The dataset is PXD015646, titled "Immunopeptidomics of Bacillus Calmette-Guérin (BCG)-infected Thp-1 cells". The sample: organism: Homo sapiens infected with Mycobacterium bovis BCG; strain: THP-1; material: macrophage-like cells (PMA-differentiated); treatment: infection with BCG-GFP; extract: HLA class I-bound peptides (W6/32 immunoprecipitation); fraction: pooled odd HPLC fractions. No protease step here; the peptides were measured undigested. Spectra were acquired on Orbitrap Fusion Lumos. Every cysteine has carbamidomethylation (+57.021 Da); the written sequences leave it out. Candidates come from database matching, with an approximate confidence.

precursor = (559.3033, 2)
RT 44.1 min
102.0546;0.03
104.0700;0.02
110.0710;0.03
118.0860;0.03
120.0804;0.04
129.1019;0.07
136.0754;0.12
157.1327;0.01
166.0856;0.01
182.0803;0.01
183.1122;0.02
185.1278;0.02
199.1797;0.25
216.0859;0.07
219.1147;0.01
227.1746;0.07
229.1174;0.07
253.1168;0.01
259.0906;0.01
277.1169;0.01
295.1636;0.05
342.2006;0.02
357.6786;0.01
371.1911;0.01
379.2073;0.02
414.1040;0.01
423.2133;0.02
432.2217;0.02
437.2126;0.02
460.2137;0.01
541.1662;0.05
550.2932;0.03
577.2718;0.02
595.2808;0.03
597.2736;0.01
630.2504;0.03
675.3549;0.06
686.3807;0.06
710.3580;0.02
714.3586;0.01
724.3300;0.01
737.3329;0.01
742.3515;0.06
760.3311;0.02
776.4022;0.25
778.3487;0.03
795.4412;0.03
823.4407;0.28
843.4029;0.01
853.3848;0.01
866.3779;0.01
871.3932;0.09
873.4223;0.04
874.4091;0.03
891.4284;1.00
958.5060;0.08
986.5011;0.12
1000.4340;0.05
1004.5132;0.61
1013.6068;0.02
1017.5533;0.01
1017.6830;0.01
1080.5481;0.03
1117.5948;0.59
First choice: LIDTSRHYL
Certainty: fairly confident, 95%
Competing matches: LLDTSRHYL [doubtful, 5%]
Measured neutral mass: 1116.592 Da
Peak assignments, taking the likeliest candidate: {"110.0710": "H immonium", "136.0754": "Y immonium", "199.1797": "a2", "227.1746": "b2", "229.1174": "internal ID", "295.1636": "y2", "342.2006": "b3", "432.2217": "y3", "437.2126": "y7-H2O++", "460.2137": "internal DTSR", "550.2932": "prec-H2O++", "675.3549": "y5", "686.3807": "b6", "776.4022": "y6", "795.4412": "a7", "823.4407": "b7", "873.4223": "y7-H2O", "874.4091": "y7-NH3", "891.4284": "y7", "958.5060": "a8", "986.5011": "b8", "1004.5132": "y8", "1117.5948": "prec"}